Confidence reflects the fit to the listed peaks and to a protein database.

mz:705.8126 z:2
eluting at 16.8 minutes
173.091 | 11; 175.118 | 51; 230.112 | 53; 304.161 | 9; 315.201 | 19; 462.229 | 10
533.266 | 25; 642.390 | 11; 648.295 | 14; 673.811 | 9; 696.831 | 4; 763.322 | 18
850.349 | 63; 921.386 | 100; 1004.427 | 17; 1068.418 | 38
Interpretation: TAGLM(ox)ASDDATADR, 0.99
PTMs: oxidation on M5; Calculated mass: 1409.6093 Da; Mass error: +1.0 ppm; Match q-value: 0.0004; Measured neutral mass: 1409.611 Da; Residues the ladder does not order: T1-A2, T11-D13
Matched peaks:
173.091 → b2
175.118 → y1
230.112 → b3
462.229 → y4
533.266 → y5
648.295 → b7
673.811 → p-CH4SO 2+
763.322 → b8
850.349 → y8
921.386 → y9
1004.427 → y10-CH4SO
1068.418 → y10

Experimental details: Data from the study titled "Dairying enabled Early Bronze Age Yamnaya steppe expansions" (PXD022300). Cleavage enzyme: trypsin. MS/MS acquired on Q Exactive HF.